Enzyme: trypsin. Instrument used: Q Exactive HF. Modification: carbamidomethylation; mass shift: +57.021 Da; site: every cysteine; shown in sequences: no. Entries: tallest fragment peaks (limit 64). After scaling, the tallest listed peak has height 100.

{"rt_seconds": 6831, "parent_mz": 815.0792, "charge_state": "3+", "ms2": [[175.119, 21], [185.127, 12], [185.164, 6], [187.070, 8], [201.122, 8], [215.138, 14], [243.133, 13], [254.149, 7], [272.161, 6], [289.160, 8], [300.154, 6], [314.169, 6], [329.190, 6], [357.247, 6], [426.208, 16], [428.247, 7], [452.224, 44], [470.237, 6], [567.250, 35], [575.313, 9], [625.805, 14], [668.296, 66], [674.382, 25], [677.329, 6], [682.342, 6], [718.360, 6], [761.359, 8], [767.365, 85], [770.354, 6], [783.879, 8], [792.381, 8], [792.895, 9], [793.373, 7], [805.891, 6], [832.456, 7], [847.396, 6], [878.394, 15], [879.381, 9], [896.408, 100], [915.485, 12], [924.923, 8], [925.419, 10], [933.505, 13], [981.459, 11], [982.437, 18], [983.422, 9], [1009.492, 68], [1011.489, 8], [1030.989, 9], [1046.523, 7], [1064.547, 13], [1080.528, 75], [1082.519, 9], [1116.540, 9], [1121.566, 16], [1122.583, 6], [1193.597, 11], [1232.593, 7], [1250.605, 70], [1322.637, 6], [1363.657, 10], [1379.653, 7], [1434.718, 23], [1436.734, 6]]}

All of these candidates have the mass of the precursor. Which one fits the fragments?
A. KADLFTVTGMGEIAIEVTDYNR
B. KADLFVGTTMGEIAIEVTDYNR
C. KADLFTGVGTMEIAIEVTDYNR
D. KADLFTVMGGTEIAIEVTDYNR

Candidate B. Looking at matched b and y ions, we get 21 for A, 23 for B, 19 for C and 18 for D.

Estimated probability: 99%
Peak assignments: 175.12 = y1; 185.13 = int IA; 187.07 = int AD; 201.12 = int VT; 215.14 = int EI-CO; 243.13 = int EI; 289.16 = y2; 300.15 = int ADL; 314.17 = int EIA; 329.19 = b6-NH3^2; 428.25 = b4; 452.22 = y3; 567.25 = y4; 575.31 = b5; 625.81 = b12^2; 668.30 = y5; 674.38 = b6; 682.34 = b13^2; 767.37 = y6; 832.46 = b8; 878.39 = y7-H2O; 879.38 = y7-NH3; 896.41 = y7; 915.49 = b9-H2O; 933.51 = b9; 1009.49 = y8; 1046.52 = b10-H2O; 1064.55 = b10; 1080.53 = y9; 1121.57 = b11; 1193.60 = y10; 1232.59 = b12-H2O; 1250.61 = b12; 1322.64 = y11; 1379.65 = y12; 1434.72 = b14